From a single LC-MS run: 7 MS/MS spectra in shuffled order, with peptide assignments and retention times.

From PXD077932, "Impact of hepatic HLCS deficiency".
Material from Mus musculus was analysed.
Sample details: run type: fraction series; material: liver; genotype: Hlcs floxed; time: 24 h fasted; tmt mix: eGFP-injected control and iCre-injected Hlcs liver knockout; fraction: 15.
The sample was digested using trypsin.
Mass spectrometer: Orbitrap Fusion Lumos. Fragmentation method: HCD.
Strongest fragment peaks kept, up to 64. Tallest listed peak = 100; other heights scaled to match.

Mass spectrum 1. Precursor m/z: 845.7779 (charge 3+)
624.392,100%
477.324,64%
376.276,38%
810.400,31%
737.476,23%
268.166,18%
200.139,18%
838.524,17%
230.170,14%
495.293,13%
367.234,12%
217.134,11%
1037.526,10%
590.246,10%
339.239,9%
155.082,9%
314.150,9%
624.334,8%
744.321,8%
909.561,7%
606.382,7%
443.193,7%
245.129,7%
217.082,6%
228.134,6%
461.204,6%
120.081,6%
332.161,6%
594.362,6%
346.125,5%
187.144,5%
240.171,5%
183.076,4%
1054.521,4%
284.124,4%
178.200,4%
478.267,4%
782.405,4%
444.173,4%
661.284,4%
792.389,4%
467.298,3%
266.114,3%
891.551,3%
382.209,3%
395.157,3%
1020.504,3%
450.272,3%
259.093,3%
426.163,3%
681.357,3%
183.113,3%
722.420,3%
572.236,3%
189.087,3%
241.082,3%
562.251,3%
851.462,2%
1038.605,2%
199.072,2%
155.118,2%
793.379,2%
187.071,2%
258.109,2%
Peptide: NLPGLVQEGEPFSEEATLFTK[TMT6plex] 0.99
Labelled peaks: 120.081 = imm(F), 155.082 = internal PG, 187.071 = internal EG, 189.087 = internal SE-CO, 199.072 = internal SE-H2O, 200.139 = a2, 217.082 = internal SE, 217.134 = internal PF-CO, 228.134 = b2, 230.170 = intact tag, 241.082 = internal EE-H2O, 245.129 = internal PF, 258.109 = internal QE, 259.093 = internal EE, 266.114 = internal GEP-H2O, 268.166 = internal LPG, 284.124 = internal GEP, 314.150 = internal PFS-H2O, 332.161 = internal PFS, 346.125 = internal SEE, 367.234 = internal PGLV, 376.276 = y1, 382.209 = b4, 444.173 = internal QEGE, 461.204 = internal EPFS, 467.298 = a5, 477.324 = y2, 478.267 = b5-NH3, 495.293 = b5, 590.246 = internal PFSEE, 594.362 = b6, 606.382 = y3-H2O, 624.334 = internal PGLVQE, 624.392 = y3, 661.284 = internal PFSEEA, 722.420 = b7, 737.476 = y4, 838.524 = y5, 851.462 = b8, 891.551 = y6-H2O, 909.561 = y6, 1020.504 = b10-NH3, 1037.526 = b10, 1038.605 = y7
Elution time: 71.6 minutes

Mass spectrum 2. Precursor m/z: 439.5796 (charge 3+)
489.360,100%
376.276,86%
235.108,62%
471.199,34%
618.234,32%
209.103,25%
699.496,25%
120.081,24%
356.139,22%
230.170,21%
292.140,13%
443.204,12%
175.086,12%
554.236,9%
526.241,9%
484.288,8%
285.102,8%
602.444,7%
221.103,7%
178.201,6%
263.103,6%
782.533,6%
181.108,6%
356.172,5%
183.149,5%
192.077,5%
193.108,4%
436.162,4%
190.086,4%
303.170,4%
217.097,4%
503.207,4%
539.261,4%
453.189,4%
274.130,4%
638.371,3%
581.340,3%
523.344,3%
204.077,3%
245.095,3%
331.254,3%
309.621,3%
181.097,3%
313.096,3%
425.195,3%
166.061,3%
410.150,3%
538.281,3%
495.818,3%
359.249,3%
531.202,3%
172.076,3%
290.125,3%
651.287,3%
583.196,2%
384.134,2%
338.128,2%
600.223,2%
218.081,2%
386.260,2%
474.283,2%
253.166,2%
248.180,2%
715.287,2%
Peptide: DFAHM[Oxidation]PLLK[TMT6plex] 0.99
Labelled peaks: 120.081 = imm(F), 181.108 = internal AH-CO, 209.103 = internal AH, 230.170 = intact tag, 235.108 = a2, 245.095 = b2-H2O, 263.103 = b2, 285.102 = internal HM[Oxidation], 309.621 = b5++, 356.139 = internal AHM[Oxidation], 356.172 = internal FAH, 359.249 = y1-NH3, 376.276 = y1, 443.204 = a4, 453.189 = b4-H2O, 471.199 = b4, 489.360 = y2, 503.207 = internal FAHM[Oxidation], 554.236 = b5-CH4SO, 600.223 = b5-H2O, 602.444 = y3, 618.234 = b5, 651.287 = b6-CH4SO, 699.496 = y4, 715.287 = b6, 782.533 = y5-CH4SO
Elution time: 50.2 minutes

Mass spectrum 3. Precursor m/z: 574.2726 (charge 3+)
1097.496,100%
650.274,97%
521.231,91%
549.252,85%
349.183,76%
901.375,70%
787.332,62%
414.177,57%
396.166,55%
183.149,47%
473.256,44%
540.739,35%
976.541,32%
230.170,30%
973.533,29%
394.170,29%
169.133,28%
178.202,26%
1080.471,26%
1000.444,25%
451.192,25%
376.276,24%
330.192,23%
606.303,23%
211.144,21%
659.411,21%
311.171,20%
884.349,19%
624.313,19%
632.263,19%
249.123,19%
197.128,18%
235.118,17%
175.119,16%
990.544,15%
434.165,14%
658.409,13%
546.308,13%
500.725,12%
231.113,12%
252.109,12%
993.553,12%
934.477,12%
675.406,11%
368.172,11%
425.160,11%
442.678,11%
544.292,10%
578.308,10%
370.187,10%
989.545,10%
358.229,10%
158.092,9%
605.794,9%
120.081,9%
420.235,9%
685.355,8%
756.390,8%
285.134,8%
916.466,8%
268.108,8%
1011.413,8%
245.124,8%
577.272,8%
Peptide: EFHPLPVNHEGDSSR 0.99
Labelled peaks: 120.081 = imm(F), 158.092 = y1-NH3, 169.133 = internal PV-CO, 175.119 = y1, 183.149 = internal PL-CO, 197.128 = internal PV, 211.144 = internal PL, 235.118 = internal HP, 245.124 = y2-NH3, 249.123 = a2, 252.109 = internal NH, 285.134 = internal FH, 311.171 = internal PVN, 349.183 = y3, 394.170 = y7++, 396.166 = b3-H2O, 414.177 = b3, 442.678 = y8-NH3++, 451.192 = y8++, 500.725 = y9++, 521.231 = y5, 540.739 = y10-NH3++, 549.252 = y10++, 577.272 = internal PVNHE, 605.794 = y11++, 606.303 = b5-H2O, 624.313 = b5, 632.263 = y6-H2O, 650.274 = y6, 787.332 = y7, 884.349 = y8-NH3, 901.375 = y8, 916.466 = b8-H2O, 934.477 = b8, 1000.444 = y9, 1080.471 = y10-NH3, 1097.496 = y10
Elution time: 28.2 minutes

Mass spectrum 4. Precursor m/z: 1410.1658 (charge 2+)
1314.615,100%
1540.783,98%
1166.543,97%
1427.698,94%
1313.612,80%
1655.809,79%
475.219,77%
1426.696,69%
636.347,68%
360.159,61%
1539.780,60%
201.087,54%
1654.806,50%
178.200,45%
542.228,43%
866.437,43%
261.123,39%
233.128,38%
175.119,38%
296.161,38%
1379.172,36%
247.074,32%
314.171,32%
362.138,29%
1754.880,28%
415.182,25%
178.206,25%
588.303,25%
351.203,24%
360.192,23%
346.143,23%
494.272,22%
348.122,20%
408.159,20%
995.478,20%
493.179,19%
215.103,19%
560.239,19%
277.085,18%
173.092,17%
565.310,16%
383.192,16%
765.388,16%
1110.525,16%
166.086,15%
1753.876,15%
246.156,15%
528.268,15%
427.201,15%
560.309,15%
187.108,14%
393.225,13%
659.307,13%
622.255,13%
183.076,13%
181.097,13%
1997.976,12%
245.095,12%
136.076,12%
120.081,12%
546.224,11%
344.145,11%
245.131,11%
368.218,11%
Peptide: EALMDVM[Oxidation]PYVDILFGNETEAATFAR 0.98
Labelled peaks: 120.081 = imm(F), 136.076 = imm(Y), 173.092 = a2, 175.119 = y1, 183.076 = b2-H2O, 187.108 = internal DV-CO, 201.087 = b2, 215.103 = internal DV, 233.128 = internal PY-CO, 245.095 = internal M[Oxidation]P, 245.131 = internal LM, 246.156 = y2, 247.074 = internal MD, 261.123 = internal PY, 296.161 = b3-H2O, 314.171 = b3, 346.143 = internal MDV, 360.159 = internal LMD, 360.192 = internal PYV, 362.138 = internal DVM[Oxidation], 393.225 = y3, 408.159 = internal M[Oxidation]PY, 427.201 = b4-H2O, 475.219 = internal PYVD, 493.179 = internal MDVM[Oxidation], 494.272 = y4, 542.228 = b5-H2O, 560.239 = b5, 565.310 = y5, 588.303 = internal PYVDI, 636.347 = y6, 659.307 = b6, 765.388 = y7, 866.437 = y8, 995.478 = y9, 1166.543 = y11, 1313.612 = y12, 1314.615 = y12 13C, 1426.696 = y13, 1427.698 = y13 13C, 1539.780 = y14, 1540.783 = y14 13C, 1654.806 = y15, 1655.809 = y15 13C, 1753.876 = y16, 1754.880 = y16 13C
Elution time: 80.9 minutes

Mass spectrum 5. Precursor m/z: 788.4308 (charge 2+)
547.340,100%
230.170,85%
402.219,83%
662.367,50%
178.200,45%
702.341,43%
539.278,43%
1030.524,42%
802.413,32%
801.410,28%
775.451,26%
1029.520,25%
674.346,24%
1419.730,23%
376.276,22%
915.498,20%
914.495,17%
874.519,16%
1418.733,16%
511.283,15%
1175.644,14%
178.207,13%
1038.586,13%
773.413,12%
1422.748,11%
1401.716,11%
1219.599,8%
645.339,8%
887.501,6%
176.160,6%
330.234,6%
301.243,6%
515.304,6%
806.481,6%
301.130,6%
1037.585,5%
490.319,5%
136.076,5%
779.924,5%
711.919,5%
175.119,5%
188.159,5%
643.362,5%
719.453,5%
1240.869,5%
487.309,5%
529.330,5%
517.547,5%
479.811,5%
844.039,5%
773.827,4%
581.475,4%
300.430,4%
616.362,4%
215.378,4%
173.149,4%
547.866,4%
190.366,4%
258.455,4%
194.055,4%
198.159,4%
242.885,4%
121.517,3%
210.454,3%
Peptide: [TMT6plex]-GDHYVLN[Deamidated]GNK[TMT6plex] 0.99
Labelled peaks: 136.076 = imm(Y), 230.170 = intact tag, 301.130 = internal HY, 376.276 = y1, 402.219 = b2, 490.319 = y2, 511.283 = a3, 529.330 = y3-H2O, 539.278 = b3, 547.340 = y3, 645.339 = y9++, 662.367 = y4, 674.346 = a4, 702.341 = b4, 773.413 = a5, 775.451 = y5, 779.924 = parent-NH3++, 801.410 = b5, 874.519 = y6, 914.495 = b6, 915.498 = b6 13C, 1029.520 = b7, 1037.585 = y7
Elution time: 37.5 minutes

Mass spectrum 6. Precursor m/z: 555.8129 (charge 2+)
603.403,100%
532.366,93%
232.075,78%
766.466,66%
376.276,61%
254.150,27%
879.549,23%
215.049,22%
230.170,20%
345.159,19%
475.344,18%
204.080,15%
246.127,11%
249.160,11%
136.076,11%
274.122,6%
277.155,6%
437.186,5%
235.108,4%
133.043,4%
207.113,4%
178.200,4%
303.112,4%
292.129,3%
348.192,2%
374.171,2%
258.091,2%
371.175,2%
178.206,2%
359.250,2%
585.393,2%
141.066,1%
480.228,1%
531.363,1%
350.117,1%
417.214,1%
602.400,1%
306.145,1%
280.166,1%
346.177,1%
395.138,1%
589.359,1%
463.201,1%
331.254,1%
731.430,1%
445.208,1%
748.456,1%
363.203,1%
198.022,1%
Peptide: AC[Carbamidomethyl]LYAGVK[TMT6plex] 0.99
Labelled peaks: 133.043 = imm(C(cam)), 136.076 = imm(Y), 204.080 = a2, 207.113 = internal YA-CO, 230.170 = intact tag, 232.075 = b2, 235.108 = internal YA, 246.127 = internal C[Carbamidomethyl]L-CO, 249.160 = internal LY-CO, 274.122 = internal C[Carbamidomethyl]L, 277.155 = internal LY, 292.129 = internal YAG, 345.159 = b3, 348.192 = internal LYA, 359.250 = y1-NH3, 376.276 = y1, 437.186 = internal C[Carbamidomethyl]LY, 475.344 = y2, 532.366 = y3, 585.393 = y4-H2O, 603.403 = y4, 766.466 = y5, 879.549 = y6
Elution time: 38.7 minutes

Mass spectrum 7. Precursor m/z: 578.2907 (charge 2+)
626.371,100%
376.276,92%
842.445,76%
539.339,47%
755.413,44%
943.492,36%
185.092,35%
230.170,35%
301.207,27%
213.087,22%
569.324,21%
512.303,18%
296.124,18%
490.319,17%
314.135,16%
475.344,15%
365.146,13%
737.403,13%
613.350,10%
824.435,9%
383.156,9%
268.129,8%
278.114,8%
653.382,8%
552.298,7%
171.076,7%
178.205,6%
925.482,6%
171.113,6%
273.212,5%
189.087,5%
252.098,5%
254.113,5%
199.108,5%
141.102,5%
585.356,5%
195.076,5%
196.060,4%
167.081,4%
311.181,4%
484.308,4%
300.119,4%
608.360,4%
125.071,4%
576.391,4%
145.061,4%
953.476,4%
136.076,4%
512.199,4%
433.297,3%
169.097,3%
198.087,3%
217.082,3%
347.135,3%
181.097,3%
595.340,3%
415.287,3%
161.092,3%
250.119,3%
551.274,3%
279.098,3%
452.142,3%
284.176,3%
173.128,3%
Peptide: DPTSESYK[TMT6plex] 0.99
Labelled peaks: 136.076 = imm(Y), 161.092 = internal TS-CO, 171.076 = internal TS-H2O, 171.113 = internal PT-CO, 181.097 = internal PT-H2O, 185.092 = a2, 189.087 = internal TS, 195.076 = b2-H2O, 199.108 = internal PT, 213.087 = b2, 217.082 = internal SE, 230.170 = intact tag, 296.124 = b3-H2O, 314.135 = b3, 376.276 = y1, 383.156 = b4-H2O, 512.199 = b5-H2O, 539.339 = y2, 608.360 = y3-H2O, 626.371 = y3, 737.403 = y4-H2O, 755.413 = y4, 824.435 = y5-H2O, 842.445 = y5, 925.482 = y6-H2O, 943.492 = y6
Elution time: 25.6 minutes